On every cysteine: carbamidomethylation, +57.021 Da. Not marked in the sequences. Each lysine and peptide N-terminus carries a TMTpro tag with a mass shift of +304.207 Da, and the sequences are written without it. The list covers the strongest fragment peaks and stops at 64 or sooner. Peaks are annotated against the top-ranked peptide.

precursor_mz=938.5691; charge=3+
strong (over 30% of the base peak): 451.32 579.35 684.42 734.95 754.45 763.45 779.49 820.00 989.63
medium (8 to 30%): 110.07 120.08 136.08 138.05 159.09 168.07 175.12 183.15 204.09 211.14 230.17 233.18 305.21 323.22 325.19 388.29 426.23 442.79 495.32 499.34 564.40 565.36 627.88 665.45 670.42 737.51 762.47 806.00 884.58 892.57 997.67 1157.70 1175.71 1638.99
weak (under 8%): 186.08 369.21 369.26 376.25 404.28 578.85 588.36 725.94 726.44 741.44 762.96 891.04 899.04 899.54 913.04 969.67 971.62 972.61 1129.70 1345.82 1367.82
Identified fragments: 451.32 = y1 +K; 564.40 = y2 +L; 665.45 = y3 +T; 779.49 = y4 +N; 892.57 = y5 +I; 989.63 = y6 +P; 495.32 = y6++; 1175.71 = y7 +W; 588.36 = y7++; 1345.82 = y9 +GL; 737.51 = b1 +K; 369.26 = b1++; 884.58 = b2 +F; 442.79 = b2++; 997.67 = b3 +I; 499.34 = b3++; 1157.70 = b4 +C; 579.35 = b4++; 627.88 = b5++ +P; 1367.82 = b6 +L; 684.42 = b6++; 734.95 = b7++ +T; 763.45 = b8++ +G; 1638.99 = b9 +L; 820.00 = b9++; 913.04 = b10++ +W; 762.47 = y4-NH3; 971.62 = y6-H2O; 972.61 = y6-NH3; 725.94 = b7-H2O++; 754.45 = b8-H2O++; 969.67 = a3; 1129.70 = a4; 183.15 = internal PL-CO; 211.14 = internal PL; 325.19 = internal PIN; 369.21 = internal PLTG; 426.23 = internal PINT; 120.08 = F immonium; 159.09 = W immonium; 305.21 = cleaved tag; 726.44 = b7-H2O++ isotope
Best candidate: KFICPLTGLWPINTLK
Certainty: firm
Formula: C115[13C]21H220N24[15N]6O30S; Monoisotopic mass: 2812.6859 Da; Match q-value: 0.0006

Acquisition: The specimen is from Homo sapiens. Proteins were cut into peptides with trypsin. Fragmentation: HCD; instrument: Orbitrap Exploris 480.